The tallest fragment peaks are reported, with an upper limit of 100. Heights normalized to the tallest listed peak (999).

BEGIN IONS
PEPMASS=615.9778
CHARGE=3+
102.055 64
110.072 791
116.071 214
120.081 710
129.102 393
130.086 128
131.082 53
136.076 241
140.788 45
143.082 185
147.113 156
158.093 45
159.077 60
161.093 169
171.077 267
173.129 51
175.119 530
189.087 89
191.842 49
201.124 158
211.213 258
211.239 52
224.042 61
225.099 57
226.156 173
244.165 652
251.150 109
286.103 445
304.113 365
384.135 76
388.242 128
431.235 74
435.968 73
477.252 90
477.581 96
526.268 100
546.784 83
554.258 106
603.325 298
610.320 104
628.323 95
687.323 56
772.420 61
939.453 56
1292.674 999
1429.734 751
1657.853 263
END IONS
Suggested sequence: STDLHSLGQYVQEGRR [99%]
Modifications: none
Molecular formula: C77H124N26O27
Precursor mass error: -0.7 ppm
Specificity: one end was not made by the enzyme
Order taken from the database: S1-T2, G8-Q9, Y10-E13, G14-R15
Fragment ions:
102.06: immonium E
110.07: immonium H
136.08: immonium Y
158.09: y1-NH3
161.09: a2
171.08: b2-H2O
173.13: SL-CO internal
175.12: y1
189.09: b2
201.12: SL internal
225.10: HS internal
251.15: LH internal
286.10: b3-H2O
304.11: b3
388.24: y3
546.78: y9++
554.26: b5
603.33: y10++
628.32: y5-NH3
939.45: b9
1292.67: y11
1429.73: y12
1657.85: y14

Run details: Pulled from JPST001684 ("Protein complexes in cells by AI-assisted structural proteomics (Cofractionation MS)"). Species: Bacillus subtilis subsp. subtilis str. 168. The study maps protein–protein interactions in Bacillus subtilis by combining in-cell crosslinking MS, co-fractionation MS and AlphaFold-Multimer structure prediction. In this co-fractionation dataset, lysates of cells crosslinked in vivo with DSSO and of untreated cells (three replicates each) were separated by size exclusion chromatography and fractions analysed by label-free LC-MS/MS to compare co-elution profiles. Sample conditions: strain: 168. Protease: trypsin. The peptides were measured on Q Exactive.